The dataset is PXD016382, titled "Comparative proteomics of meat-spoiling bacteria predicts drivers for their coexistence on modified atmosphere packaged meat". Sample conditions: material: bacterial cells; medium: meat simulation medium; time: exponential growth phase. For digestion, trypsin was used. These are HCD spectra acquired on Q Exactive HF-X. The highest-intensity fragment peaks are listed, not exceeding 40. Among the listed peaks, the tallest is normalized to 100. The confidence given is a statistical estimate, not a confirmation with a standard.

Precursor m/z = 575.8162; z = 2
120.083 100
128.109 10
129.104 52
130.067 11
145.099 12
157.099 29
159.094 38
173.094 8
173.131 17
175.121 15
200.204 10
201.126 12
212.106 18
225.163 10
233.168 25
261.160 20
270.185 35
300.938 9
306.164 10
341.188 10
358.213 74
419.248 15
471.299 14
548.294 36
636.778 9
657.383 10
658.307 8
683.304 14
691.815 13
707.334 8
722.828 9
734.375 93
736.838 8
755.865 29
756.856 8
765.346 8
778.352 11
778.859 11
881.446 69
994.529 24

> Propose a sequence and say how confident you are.
GVLFWEIMR (0.99)

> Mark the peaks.
175.121 is y1 | 306.164 is y2 | 419.248 is y3 | 548.294 is y4 | 734.375 is y5 | 881.446 is y6 | 994.529 is y7 | 157.099 is b2 | 270.185 is b3 | 129.104 is a2 | 120.083 is Imm-F | 159.094 is Imm-W

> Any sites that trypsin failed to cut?
It has none.